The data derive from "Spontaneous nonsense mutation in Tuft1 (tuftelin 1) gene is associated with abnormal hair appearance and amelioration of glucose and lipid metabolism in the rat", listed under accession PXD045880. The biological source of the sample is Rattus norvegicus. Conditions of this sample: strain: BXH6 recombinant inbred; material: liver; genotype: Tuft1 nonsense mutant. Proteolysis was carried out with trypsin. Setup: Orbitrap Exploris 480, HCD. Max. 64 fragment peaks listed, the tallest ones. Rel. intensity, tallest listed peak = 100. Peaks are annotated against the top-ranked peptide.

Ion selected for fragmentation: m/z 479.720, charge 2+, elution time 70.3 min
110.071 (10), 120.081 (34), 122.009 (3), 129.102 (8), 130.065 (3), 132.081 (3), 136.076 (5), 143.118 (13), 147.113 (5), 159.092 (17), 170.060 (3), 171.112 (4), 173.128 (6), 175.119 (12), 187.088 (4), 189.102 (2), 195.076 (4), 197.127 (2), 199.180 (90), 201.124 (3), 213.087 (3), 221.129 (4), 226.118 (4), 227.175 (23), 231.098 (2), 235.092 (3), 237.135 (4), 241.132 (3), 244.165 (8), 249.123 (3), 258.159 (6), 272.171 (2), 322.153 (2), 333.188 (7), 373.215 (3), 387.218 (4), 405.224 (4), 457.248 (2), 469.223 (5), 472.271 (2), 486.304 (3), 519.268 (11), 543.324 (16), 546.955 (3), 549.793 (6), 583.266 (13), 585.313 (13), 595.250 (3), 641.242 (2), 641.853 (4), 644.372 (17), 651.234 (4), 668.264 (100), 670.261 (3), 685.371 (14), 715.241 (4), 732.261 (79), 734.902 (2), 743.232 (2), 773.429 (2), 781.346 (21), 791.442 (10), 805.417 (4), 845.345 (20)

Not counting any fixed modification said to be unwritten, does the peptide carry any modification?
Yes. Modification entry: methylthio (MMTS) blocking on C3 and oxidation on M6.

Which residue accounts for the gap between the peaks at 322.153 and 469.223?
The two peaks differ by 147.070; this matches phenylalanine (F), residue mass 147.068.

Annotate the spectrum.
mz,ion
175.119,y(1)+ +R
322.153,y(2)+ +M[+15.9949]
469.223,y(3)+ +F
583.266,y(4)+ +N
732.261,y(5)+ +C[+45.9877]
845.345,y(6)+ +L
227.175,b(2)+ +LL
405.224,y(3)-CH4SO+
519.268,y(4)-CH4SO+
668.264,y(5)-CH4SO+
715.241,y(5)-NH3+
781.346,y(6)-CH4SO+
199.180,a(2)+
120.081,imm(F)

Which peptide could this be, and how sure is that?
LLC[+45.9877]NFM[+15.9949]R [0.99]

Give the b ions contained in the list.
b2.

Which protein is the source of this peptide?
Proteasome subunit alpha type-1 (Psma1, P18420), residues 83 to 89.

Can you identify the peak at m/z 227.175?
At m/z 227.175: b(2)+, corresponding to the first 2 residues (LL), charge 1+.